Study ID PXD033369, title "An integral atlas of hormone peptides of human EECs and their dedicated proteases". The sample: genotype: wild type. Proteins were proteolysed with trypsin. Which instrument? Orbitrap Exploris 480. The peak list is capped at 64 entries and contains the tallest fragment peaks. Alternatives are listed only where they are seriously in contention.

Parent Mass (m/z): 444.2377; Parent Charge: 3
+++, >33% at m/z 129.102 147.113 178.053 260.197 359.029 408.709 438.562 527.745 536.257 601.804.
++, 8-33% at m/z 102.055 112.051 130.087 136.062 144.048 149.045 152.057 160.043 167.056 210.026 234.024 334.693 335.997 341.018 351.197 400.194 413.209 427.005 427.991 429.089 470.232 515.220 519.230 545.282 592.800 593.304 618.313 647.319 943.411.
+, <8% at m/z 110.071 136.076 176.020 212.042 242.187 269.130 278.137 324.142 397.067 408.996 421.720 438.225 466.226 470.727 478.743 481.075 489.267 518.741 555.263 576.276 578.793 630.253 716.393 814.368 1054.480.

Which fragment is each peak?
147.113 y1 +K | 260.197 y2 +L | 489.267 y4 +ND | 618.313 y5 +E | 601.804 y10 2+ | 421.720 b7 2+ | 478.743 b8 2+ +N | 536.257 b9 2+ +D | 592.800 b10 2+ +L | 129.102 y1-H2O | 130.087 y1-NH3 | 242.187 y2-H2O | 413.209 b7-NH3 2+ | 470.232 b8-NH3 2+ | 1054.480 b9-NH3 | 527.745 b9-NH3 2+ | 438.562 p-NH3 3+ | 102.055 imm(E) | 593.304 b10 2+ isotope

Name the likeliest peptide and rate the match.
KEREGLENDLK
How sure: 0.99
Lower-ranked matches: nothing close